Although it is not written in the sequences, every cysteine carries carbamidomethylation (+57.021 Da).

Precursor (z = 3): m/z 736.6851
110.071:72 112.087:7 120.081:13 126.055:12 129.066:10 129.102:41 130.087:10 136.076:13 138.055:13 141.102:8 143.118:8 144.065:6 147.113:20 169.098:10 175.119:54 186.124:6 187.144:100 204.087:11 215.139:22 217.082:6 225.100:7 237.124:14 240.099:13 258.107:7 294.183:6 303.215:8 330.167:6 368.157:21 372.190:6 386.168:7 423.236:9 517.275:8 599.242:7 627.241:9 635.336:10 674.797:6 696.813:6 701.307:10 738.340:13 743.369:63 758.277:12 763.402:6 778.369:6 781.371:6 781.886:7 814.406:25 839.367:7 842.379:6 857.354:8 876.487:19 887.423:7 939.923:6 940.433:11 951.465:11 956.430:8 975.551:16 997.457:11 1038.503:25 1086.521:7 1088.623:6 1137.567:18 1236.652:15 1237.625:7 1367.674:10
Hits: {"TLDTTDGHMVVSHAPENLDR": "99%"}
Modifications: none; Chemical formula: C91H146N28O34S; Monoisotopic mass: 2207.0277 Da; Mass error: +2.6 ppm; Explained intensity: 51%; Bond coverage: 10 of 19; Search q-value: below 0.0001; Source protein: Actin cross-linking family 7 (MACF1, A0A5F9DUI0); Residues: 3810-3829; Measured neutral mass: 2207.033 Da; Order not fixed by the main ion series: T1-L2, T4-H8, M9-V10, P15-E16, N17-D19
Fragment ions:
110.071 72 imm(H)
112.087 7 imm(R-NH3)
120.081 13 ?
126.055 12 ?
129.066 10 ?
129.102 41 ?
130.087 10 ?
136.076 13 ?
138.055 13 ?
141.102 8 internal AP-CO
143.118 8 ?
144.065 6 ?
147.113 20 ?
169.098 10 internal AP
175.119 54 y_1
186.124 6 ?
187.144 100 a_2
204.087 11 ?
215.139 22 b_2
217.082 6 internal DT
225.100 7 internal SH
237.124 14 ?
240.099 13 ?
258.107 7 ?
294.183 6 ?
303.215 8 ?
330.167 6 b_3
368.157 21 ?
372.190 6 y_6++
386.168 7 ?
423.236 9 internal VVSH
517.275 8 y_4
599.242 7 ?
627.241 9 ?
635.336 10 ?
674.797 6 ?
696.813 6 ?
701.307 10 ?
738.340 13 ?
743.369 63 y_6
758.277 12 ?
763.402 6 ?
778.369 6 ?
781.371 6 ?
781.886 7 ?
814.406 25 y_7
839.367 7 ?
842.379 6 ?
857.354 8 ?
876.487 19 ?
887.423 7 ?
939.923 6 ?
940.433 11 ?
951.465 11 y_8
956.430 8 ?
975.551 16 ?
997.457 11 y_18++
1038.503 25 y_9
1086.521 7 ?
1088.623 6 ?
1137.567 18 y_10
1236.652 15 ?
1237.625 7 ?
1367.674 10 y_12

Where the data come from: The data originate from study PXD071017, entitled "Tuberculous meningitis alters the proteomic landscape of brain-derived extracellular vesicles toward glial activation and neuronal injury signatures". The sample was taken from Oryctolagus cuniculus. Sample details: material: brain-derived extracellular vesicles. Cleavage enzyme: trypsin. Acquisition instrument: Orbitrap Exploris 240.